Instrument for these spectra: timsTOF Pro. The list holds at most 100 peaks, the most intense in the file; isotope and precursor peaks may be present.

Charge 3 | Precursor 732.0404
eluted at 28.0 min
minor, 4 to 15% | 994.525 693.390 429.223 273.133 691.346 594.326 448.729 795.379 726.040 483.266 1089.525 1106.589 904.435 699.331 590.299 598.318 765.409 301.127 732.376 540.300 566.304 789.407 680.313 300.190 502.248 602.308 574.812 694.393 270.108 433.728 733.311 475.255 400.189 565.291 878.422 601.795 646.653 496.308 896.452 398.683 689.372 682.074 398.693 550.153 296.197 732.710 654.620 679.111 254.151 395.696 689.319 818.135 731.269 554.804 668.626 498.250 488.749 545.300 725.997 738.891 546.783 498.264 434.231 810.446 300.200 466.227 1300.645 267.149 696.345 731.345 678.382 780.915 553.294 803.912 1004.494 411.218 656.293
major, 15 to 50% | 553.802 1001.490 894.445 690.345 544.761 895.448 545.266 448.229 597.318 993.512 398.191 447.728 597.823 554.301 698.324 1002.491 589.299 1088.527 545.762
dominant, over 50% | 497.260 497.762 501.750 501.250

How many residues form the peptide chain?
Residue count: 20.

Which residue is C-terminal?
Lysine (K).

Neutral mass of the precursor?
2193.099 Da. Working: subtract the proton mass 1.00728 from the m/z, then multiply by 3.

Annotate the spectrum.
475.26 = y4 | 589.30 = y5 | 690.35 = y6 | 789.41 = y7 | 904.44 = y8 | 1001.49 = y9 | 501.25 = y9^2 | 1088.53 = y10 | 544.76 = y10^2 | 301.13 = b2 | 429.22 = b3 | 698.32 = b6 | 795.38 = b7 | 398.19 = b7^2 | 894.45 = b8 | 447.73 = b8^2 | 993.51 = b9 | 497.26 = b9^2 | 1106.59 = b10 | 553.80 = b10^2 | 597.32 = b11^2 | 411.22 = b3-H2O | 565.29 = b5-H2O | 680.31 = b6-H2O | 488.75 = b9-NH3^2 | 273.13 = a2 | 726.04 = parent-H2O^3 | 270.11 = internal PGD | 296.20 = internal PVV | 300.19 = internal VIS | 466.23 = internal PGDPV | 496.31 = internal PVVIS | 398.69 = b7^2 13C | 497.76 = b9^2 13C | 498.26 = b9^2 13C2 | 501.75 = y9^2 13C | 502.25 = y9^2 13C2 | 545.27 = y10^2 13C | 554.30 = b10^2 13C | 554.80 = b10^2 13C2 | 590.30 = y5 13C | 597.82 = b11^2 13C | 691.35 = y6 13C | 699.33 = b6 13C | 895.45 = b8 13C | 896.45 = b8 13C2 | 1002.49 = y9 13C | 1089.53 = y10 13C

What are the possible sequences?
NWKPGDPVVISPDVTNEQAK
How sure: almost certain, 99%
Runners-up: none found

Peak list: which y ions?
y4, y5, y6, y7, y8, y9 and y10.